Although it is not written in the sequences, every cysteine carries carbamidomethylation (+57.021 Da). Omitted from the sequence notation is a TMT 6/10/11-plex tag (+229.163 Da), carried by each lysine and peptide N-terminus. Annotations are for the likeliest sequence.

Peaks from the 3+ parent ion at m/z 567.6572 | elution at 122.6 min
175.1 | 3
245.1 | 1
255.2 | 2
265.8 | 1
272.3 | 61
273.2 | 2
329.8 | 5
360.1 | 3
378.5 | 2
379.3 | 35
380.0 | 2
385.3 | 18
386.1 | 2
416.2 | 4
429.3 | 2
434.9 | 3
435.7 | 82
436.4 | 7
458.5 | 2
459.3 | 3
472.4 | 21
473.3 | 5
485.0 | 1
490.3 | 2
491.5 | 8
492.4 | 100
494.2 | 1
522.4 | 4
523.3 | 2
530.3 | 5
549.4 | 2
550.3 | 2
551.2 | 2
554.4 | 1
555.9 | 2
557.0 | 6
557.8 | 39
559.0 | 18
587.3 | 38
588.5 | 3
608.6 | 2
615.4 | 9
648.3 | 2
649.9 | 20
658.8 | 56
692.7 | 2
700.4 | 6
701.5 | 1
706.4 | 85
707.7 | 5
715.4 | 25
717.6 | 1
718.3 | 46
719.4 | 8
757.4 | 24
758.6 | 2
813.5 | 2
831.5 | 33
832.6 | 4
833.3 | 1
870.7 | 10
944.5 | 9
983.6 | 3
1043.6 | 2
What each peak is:
175.1 → y1
272.3 → y2
385.3 → y3
472.4 → y4
587.3 → y5
718.3 → y6
831.5 → y7
416.2 → y7++
944.5 → y8
1043.6 → y9
522.4 → y9++
459.3 → b3
530.3 → b4
757.4 → b6
379.3 → b6++
870.7 → b7
435.7 → b7++
983.6 → b8
492.4 → b8++
557.8 → b9++
615.4 → b10++
658.8 → b11++
715.4 → b12++
700.4 → y6-H2O
813.5 → y7-H2O
649.9 → b11-H2O++
706.4 → b12-H2O++
473.3 → y4 isotope
701.5 → y6-H2O isotope
719.4 → y6 isotope
832.6 → y7 isotope
Top hit: SAAAQVILMDSLPR (confident, 99%)
Matched intensity: 88%
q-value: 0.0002
Protein's organism: Paratrimastix pyriformis
Precursor neutral mass: 1699.950 Da
Order taken from the database: S1-A3

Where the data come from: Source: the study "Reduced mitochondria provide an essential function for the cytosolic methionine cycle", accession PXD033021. In terms of species, the sample is from Paratrimastix pyriformis. Recorded for this sample: material: cells; tmt channels: differential centrifugation subcellular fractions (LOPIT). Peptides were generated by digestion with trypsin. The fragmentation method was CID, and the measurements were made on Orbitrap Fusion. Fragment tolerance: 0.5 m/z.